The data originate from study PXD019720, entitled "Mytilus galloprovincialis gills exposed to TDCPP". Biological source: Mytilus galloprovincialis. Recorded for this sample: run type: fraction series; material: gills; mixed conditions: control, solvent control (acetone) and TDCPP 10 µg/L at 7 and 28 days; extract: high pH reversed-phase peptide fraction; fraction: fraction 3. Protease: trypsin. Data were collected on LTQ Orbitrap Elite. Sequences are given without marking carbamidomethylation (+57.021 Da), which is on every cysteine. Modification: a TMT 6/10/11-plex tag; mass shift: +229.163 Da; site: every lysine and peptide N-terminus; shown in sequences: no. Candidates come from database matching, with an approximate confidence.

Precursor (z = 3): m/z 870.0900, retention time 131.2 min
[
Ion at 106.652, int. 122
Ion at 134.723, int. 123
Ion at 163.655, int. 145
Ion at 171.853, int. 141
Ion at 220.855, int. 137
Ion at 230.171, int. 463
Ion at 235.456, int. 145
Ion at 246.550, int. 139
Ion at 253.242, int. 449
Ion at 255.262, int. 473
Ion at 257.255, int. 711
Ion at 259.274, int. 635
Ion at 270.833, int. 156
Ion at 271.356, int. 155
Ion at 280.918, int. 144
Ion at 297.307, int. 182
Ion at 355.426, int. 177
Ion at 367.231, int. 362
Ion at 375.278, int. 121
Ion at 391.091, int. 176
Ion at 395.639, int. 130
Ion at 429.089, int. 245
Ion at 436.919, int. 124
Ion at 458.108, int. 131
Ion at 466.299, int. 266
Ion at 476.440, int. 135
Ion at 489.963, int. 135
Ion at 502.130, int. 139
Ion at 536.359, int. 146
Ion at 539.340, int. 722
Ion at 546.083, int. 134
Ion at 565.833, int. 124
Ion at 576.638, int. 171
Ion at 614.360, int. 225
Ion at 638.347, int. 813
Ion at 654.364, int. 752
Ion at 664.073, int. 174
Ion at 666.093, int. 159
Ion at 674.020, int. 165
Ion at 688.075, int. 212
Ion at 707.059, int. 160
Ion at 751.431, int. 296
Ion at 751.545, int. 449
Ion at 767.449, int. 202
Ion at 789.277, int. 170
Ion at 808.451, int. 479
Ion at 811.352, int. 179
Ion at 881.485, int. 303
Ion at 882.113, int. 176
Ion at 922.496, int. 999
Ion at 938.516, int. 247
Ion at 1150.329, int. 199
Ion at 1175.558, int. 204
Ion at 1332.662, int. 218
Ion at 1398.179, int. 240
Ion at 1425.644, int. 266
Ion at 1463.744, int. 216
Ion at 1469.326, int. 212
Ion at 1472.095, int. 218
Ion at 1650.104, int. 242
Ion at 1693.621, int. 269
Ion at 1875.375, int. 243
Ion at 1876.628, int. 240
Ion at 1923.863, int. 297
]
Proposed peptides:
  HVGDLGNIDCDMNGNIDYK (high)
Modified residues: only the fixed ones | Formula: C104[13C]8H176N28[15N]2O37S2 | Calculated monoisotopic mass: 2607.2463 Da | Mass error: +0.7 ppm | Bonds covered: 11 of 18 | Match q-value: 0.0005 | Residues the ladder does not order: G3-D4, I8-N13, Y18-K19
Peak labels: 922.496 = b7, 638.347 = b4, 654.364 = y3, 539.340 = y2, 808.451 = b6, 230.171 = tag ion, 367.231 = b1, 881.485 = y5, 751.431 = b5, 466.299 = b2, 938.516 = y6, 767.449 = y4, 391.091 = DCD internal